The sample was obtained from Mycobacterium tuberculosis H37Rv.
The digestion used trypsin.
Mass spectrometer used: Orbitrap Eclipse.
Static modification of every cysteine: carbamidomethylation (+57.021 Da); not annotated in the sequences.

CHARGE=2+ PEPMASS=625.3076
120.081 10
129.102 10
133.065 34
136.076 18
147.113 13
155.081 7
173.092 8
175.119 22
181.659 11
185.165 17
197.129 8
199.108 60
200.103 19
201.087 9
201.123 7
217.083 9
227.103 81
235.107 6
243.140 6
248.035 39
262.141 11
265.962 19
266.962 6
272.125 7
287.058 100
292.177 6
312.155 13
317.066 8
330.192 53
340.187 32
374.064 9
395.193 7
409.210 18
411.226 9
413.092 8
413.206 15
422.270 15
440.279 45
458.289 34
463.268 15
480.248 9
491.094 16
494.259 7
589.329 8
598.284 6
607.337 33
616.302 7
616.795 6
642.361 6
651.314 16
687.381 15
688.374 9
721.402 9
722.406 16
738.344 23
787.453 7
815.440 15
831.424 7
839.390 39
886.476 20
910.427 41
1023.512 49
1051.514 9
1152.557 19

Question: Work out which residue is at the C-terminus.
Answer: K (lysine).

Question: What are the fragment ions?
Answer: {"immonium F": 120.08, "y1-H2O": 129.10, "y1": 147.11, "a2": 199.11, "b2": 227.10, "y2": 262.14, "b3": 340.19, "y3": 409.21, "b4": 411.23, "y4": 480.25, "b5-H2O": 494.26, "prec-H2O 2+": 616.30, "prec-NH3 2+": 616.80, "y6": 651.31, "y7": 738.34, "y8": 839.39, "y9": 910.43, "y10": 1023.51, "y11": 1152.56}

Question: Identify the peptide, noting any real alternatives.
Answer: {"PELATSGNAFDK": "very high"}

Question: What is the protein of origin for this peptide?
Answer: Multicopper oxidase MmcO (mmcO, I6WZK7), residues 2 to 13.

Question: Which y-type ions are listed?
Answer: y1, y2, y3, y4, y6, y7, y8, y9, y10 and y11.

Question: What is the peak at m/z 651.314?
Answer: The m/z 651.314 peak is y6, meaning the last 6 residues (GNAFDK), charge 1+.